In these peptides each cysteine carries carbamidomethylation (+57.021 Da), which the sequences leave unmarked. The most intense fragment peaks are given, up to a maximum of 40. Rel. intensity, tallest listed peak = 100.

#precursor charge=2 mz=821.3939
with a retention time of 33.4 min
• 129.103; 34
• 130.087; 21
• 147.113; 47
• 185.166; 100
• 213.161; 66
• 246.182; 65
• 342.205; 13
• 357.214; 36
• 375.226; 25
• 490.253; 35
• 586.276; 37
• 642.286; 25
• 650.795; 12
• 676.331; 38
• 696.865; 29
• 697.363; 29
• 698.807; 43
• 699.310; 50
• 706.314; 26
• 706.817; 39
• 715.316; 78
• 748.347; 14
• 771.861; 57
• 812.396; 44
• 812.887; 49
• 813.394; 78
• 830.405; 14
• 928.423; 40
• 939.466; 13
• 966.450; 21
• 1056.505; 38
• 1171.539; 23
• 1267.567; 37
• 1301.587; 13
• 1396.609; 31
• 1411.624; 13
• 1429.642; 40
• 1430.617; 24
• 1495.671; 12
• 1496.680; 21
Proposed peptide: VLQ[Deamidated]EDKDHWDEVK
Estimated confidence: near certain
Mods: deamidation on Q3
Backbone bonds with an ion: 12 of 12
Source protein: MAP kinase-activated protein kinase 3 (MAPKAPK3, Q16644)
Location: 320-332
Species: Homo sapiens
Identified fragments:
m/z 129.103: y1-H2O
m/z 130.087: y1-NH3
m/z 147.113: y1
m/z 185.166: a2
m/z 213.161: b2
m/z 246.182: y2
m/z 342.205: b3
m/z 357.214: y3-H2O
m/z 375.226: y3
m/z 490.253: y4
m/z 586.276: b5
m/z 642.286: y10-NH3(2+)
m/z 650.795: y10(2+)
m/z 676.331: y5
m/z 698.807: b11(2+)
m/z 699.310: b11(2+) iso1
m/z 706.314: y11-H2O(2+)
m/z 706.817: y11-H2O(2+) iso1
m/z 715.316: y11(2+)
m/z 748.347: b12(2+)
m/z 771.861: y12(2+)
m/z 812.396: parent-H2O(2+)
m/z 812.887: parent-NH3(2+)
m/z 813.394: y6
m/z 928.423: y7
m/z 966.450: b8
m/z 1056.505: y8
m/z 1171.539: y9
m/z 1267.567: b10
m/z 1396.609: b11
m/z 1411.624: y11-H2O
m/z 1429.642: y11
m/z 1495.671: b12
m/z 1496.680: b12 iso1

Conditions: The biological material was derived from Homo sapiens. Proteins were proteolysed with trypsin. Peptide fragmentation: HCD.